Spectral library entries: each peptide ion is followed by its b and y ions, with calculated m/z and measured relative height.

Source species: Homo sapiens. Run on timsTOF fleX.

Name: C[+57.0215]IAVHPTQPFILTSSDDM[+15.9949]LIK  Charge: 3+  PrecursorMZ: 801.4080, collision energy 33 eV
750.370	58	y6
907.445	100	b8
924.434	16	y8
1025.482	20	y9
1072.014	95	b19++

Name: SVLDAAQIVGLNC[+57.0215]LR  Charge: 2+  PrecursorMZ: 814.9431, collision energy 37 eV
831.451	36	y7
897.504	57	b9
944.535	74	y8
954.525	62	b10
1067.609	100	b11
1072.593	51	y9
1143.630	54	y10

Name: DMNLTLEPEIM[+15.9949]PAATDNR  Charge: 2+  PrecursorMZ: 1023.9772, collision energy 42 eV
744.363	51	y7
817.376	100	b7
891.399	27	y8
1004.483	26	y9
1043.471	27	b9

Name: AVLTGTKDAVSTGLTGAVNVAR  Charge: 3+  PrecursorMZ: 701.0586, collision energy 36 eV
787.442	42	y8
830.455	51	y17++
857.473	74	b9
900.526	60	y9
956.541	66	b10
957.548	19	y10
966.031	70	y20++
1015.566	81	y21++
1043.573	100	b11
1058.595	64	y11

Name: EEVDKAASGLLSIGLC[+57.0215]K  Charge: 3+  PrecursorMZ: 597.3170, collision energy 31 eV
477.249	9	y4
657.351	20	b13++
743.357	36	b7
790.449	13	y7
822.419	32	b16++
887.411	9	b9
903.533	21	y8
960.555	19	y9
1000.495	80	b10
1047.587	100	y10

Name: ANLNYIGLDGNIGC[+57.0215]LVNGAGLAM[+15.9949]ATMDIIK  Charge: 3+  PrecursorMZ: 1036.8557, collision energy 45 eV
859.467	20	b8
938.469	73	y8
974.494	66	b9
1009.506	50	y9
1068.036	41	y21++
1125.550	93	y22++
1179.611	100	y11

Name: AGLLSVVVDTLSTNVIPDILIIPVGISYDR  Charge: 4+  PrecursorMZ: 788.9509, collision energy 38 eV
640.403	90	b7
739.471	30	b8
854.498	84	b9
906.468	37	y8
955.546	52	b10
999.567	100	y18++
1019.552	75	y9
1068.630	94	b11
1132.636	15	y10
1582.905	58	b16

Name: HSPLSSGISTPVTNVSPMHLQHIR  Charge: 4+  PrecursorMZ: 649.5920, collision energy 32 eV
666.354	22	y11++
814.938	24	y14++
865.462	77	y15++
866.437	100	b9
908.978	57	y16++
934.504	39	y7
967.484	11	b10
994.031	55	y18++
1031.557	9	y8
1064.537	37	b11
1118.589	55	y9

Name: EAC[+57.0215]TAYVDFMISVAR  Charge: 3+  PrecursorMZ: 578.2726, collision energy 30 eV
696.266	69	b6
910.361	93	b8
938.476	87	y8
1037.545	61	y9
1057.430	100	b9

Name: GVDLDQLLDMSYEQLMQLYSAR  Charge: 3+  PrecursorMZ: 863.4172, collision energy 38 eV
810.381	87	y13++
854.462	40	b8
868.435	25	y7
924.437	18	y15++
969.489	18	b9
980.979	78	y16++
981.519	100	y8
1100.529	47	b10
1102.522	38	y18++
1109.577	42	y9

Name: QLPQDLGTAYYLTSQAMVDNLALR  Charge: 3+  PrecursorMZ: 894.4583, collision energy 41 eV
586.367	21	y5
800.462	96	y7
924.479	25	b9
931.503	100	y8
1002.540	64	y9
1087.542	40	b10
1130.599	43	y10

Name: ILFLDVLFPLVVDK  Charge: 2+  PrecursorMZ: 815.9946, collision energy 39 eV
930.566	44	y8
961.576	68	b8
1029.634	100	y9
1144.661	20	y10
1270.781	76	b11

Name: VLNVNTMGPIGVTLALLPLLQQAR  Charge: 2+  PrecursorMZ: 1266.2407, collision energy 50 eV
825.494	100	y7
938.578	93	y8
1039.560	93	b10
1051.662	41	y9
1122.699	34	y10

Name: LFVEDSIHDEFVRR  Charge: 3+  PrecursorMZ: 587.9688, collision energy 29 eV
706.399	12	y5
751.373	25	y12++
794.394	42	b13++
821.426	25	y6
824.908	100	y13++
941.473	57	b8
958.485	43	y7
1056.500	44	b9
1071.569	12	y8